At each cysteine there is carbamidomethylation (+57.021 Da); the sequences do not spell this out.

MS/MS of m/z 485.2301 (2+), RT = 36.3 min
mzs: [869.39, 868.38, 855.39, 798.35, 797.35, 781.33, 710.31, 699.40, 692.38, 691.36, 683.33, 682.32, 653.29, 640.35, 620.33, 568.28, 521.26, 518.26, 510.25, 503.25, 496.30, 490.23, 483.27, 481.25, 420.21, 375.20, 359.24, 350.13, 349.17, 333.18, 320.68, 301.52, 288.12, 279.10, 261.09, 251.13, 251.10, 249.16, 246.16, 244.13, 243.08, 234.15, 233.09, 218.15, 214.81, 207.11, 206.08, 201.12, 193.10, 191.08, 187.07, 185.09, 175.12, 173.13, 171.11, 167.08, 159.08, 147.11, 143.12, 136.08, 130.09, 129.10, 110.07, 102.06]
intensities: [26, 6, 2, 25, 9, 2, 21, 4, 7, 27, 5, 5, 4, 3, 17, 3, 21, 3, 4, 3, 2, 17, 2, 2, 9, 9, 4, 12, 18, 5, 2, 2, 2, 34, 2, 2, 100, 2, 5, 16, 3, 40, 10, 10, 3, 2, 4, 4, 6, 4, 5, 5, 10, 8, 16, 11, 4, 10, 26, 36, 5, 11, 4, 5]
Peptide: DYAVTAN[+0.9840]SK
Probability correct: 99%
Calculated mass: 968.4451 Da | Precursor error: +0.6 ppm | Matched intensity: 60% | Backbone bonds with an ion: 7 of 8 | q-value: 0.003 | Source protein: L-lactate dehydrogenase B chain (LDHB, P00337) | Position in protein: 82-90 | Taxon: Gallus gallus | Measured neutral mass: 968.446 Da
Ions assigned: y(1)-H2O (129.10), y(1)-NH3 (130.09), imm. Y (136.08), int AV-CO (143.12), y(1) (147.11), int AN[+0.9840]-CO (159.08), int AV (171.11), int VT-CO (173.13), int AN[+0.9840] (187.07), int VT (201.12), y(2) (234.15), a(2) (251.10), b(2)-H2O (261.09), b(2) (279.10), int TAN[+0.9840] (288.12), y(3) (349.17), b(3) (350.13), y(4) (420.21), y(5)-H2O (503.25), y(5) (521.26), y(6) (620.33), y(7) (691.36)

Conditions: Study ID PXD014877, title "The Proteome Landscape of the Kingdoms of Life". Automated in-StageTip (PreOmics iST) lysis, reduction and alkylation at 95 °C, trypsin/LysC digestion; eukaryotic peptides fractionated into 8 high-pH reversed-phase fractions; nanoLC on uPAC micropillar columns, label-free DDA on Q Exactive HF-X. Sample details: organism: Gallus gallus; fraction: high-pH fraction 7. The digesting enzyme was trypsin. Fragmentation method: HCD.